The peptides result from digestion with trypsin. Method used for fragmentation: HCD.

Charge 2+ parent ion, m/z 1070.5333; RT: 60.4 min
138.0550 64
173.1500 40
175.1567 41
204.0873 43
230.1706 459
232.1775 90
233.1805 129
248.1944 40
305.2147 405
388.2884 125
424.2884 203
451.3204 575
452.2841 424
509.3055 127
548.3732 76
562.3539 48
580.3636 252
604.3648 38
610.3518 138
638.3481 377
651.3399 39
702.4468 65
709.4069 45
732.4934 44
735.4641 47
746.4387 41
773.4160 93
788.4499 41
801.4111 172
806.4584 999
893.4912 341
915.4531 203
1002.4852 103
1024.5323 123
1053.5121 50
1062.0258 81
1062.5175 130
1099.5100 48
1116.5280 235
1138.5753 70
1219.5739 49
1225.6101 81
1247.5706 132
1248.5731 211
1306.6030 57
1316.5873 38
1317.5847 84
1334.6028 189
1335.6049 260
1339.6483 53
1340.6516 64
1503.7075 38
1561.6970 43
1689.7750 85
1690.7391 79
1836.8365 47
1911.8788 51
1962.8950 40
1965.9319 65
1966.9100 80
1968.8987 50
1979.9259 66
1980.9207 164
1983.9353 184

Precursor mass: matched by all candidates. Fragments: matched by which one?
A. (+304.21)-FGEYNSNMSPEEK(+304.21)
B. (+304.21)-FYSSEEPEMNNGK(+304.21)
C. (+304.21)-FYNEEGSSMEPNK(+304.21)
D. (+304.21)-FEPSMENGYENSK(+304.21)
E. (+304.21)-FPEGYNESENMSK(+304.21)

Candidate A.

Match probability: 99%
Explained peaks: 305.21 whole tag | 424.29 a1 | 451.32 y1 | 452.28 b1 | 509.31 b2 | 562.35 y2-H2O | 580.36 y2 | 610.35 a3 | 638.35 b3 | 709.41 y3 | 773.42 a4 | 788.45 y4-H2O | 801.41 b4 | 806.46 y4 | 893.49 y5 | 915.45 b5 | 1002.49 b6 | 1024.53 y6 | 1062.03 precursor-NH3(2+) | 1099.51 b7-NH3 | 1116.53 b7 | 1138.58 y7 | 1219.57 a8 | 1225.61 y8 | 1247.57 b8 | 1306.60 a9 | 1316.59 b9-H2O | 1317.58 b9-NH3 | 1334.60 b9 | 1335.60 b9+i | 1339.65 y9 | 1340.65 y9+i